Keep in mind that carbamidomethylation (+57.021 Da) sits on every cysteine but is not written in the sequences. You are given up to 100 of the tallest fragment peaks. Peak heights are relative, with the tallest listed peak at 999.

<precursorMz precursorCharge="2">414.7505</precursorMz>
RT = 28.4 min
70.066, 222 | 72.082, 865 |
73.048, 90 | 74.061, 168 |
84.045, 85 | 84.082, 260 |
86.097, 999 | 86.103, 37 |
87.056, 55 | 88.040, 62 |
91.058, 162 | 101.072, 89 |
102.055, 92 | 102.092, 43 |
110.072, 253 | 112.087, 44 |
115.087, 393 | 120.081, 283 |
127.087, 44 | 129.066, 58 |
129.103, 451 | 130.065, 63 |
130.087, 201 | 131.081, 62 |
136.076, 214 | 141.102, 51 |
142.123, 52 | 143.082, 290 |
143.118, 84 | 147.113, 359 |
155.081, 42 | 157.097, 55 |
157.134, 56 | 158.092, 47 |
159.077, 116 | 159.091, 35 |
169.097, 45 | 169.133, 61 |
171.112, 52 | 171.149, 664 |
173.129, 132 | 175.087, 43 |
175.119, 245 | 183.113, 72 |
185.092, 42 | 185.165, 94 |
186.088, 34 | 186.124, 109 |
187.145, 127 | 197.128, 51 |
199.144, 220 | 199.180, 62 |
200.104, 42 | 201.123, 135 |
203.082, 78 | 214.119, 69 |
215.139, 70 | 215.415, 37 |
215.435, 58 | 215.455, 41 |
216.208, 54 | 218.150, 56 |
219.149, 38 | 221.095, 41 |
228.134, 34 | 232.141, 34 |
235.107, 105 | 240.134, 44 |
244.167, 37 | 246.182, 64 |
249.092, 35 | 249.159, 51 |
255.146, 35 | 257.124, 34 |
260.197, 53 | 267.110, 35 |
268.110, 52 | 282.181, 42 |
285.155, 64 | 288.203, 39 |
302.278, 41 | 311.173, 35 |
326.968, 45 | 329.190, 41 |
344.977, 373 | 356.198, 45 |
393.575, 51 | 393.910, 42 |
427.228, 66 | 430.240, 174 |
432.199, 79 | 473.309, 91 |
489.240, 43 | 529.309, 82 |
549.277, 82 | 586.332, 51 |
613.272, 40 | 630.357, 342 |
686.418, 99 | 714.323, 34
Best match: AAGGVAAAIK
Conf.: 0.90
Monoisotopic mass: 827.4865 Da
Precursor error: -0.1 ppm
Matched intensity: 37%
Backbone bonds with an ion: 7 of 9
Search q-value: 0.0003
From protein: Aldo/keto reductase family protein (Esi_0182_0018, D8LGX8)
Residues: 15-24
Species: Ectocarpus siliculosus
Measured neutral mass: 827.486 Da
Order taken from the database: none
Peak labels:
y1+ +K	147.113
y2+ +I	260.197
y5+ +AAA	473.309
y8+ +GGV	686.418
b2+ +AA	143.082
b3+ +G	200.104
b4+ +G	257.124
b6+ +VA	427.228
y1-H2O+	129.103
y1-NH3+	130.087
a2+	115.087
internal AGG	186.088
internal GGV	214.119
internal GVA	228.134
internal AGGV	285.155
immonium V	72.082
immonium K-NH3	84.082
immonium L/I	86.097

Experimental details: Sample: Ectocarpus siliculosus. Recorded for this sample: strain: Ec32; material: histones from isolated nuclei; extract: acid-extracted histones, SDS-PAGE gel band, protease digest. Digest: trypsin. Run on Q Exactive HF-X, fragmented with HCD.